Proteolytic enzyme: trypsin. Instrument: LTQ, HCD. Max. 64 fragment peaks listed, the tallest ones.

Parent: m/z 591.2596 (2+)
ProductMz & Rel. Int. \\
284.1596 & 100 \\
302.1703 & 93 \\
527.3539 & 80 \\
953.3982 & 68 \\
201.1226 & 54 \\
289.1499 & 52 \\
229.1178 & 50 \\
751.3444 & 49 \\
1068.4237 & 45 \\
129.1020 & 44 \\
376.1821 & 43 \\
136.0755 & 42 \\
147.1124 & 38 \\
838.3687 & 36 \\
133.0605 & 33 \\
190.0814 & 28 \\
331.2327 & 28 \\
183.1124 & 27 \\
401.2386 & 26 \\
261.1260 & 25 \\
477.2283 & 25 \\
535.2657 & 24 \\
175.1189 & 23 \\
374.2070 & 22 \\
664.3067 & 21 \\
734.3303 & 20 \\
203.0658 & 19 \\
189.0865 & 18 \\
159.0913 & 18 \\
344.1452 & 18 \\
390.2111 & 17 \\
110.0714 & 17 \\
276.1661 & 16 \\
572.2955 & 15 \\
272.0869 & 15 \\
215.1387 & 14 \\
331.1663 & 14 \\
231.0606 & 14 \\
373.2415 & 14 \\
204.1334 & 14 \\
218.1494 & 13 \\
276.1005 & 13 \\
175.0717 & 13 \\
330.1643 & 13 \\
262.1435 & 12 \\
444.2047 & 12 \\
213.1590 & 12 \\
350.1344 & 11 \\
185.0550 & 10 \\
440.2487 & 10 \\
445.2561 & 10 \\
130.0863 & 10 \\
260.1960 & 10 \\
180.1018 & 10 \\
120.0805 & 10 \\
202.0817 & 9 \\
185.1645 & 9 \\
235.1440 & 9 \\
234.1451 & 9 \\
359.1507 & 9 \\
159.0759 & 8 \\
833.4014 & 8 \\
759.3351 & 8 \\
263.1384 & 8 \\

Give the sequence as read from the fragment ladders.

The precursor ion at m/z 591.2596 carries charge 2+, so its neutral mass is 1180.505 Da.

y fragments, read from the C-terminus, starting with one water and one proton (19.018):
y1 175.1189: +156.1011 = R
y2 276.1661: +101.0472 = T
y4 535.2657: +259.0996 = possibly C(+57.02) + V, or M + Q
y5 664.3067: +129.0410 = E
y6 751.3444: +87.0377 = S
y7 838.3687: +87.0243 = S
y8 953.3982: +115.0295 = D
y9 1068.4237: +115.0255 = D
Step from the final y ion to the whole peptide (MH+): 113.09 = L/I

The b ions, taken from the N-terminus, build up from a proton (1.007):
b2 229.1178: +228.1105 = possibly D + L/I, or E + V, or M + P
b3 344.1452: +115.0274 = D

The steps fix LDDSSE[gap 259.0996]TR, where a mass stands for residues that they leave open. L stands for leucine or isoleucine, which have the same mass.

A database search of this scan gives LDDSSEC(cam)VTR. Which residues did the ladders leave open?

Gap 259.0996 -> C(cam)V (259.099)
Total: 1180.503 Da calculated, 1180.505 Da from the precursor.

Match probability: 0.99
Peak assignments: 953.3982 is y8, 201.1226 is a2, 229.1178 is b2, 751.3444 is y6, 1068.4237 is y9, 838.3687 is y7, 535.2657 is y4, 175.1189 is y1, 664.3067 is y5, 344.1452 is b3, 276.1661 is y2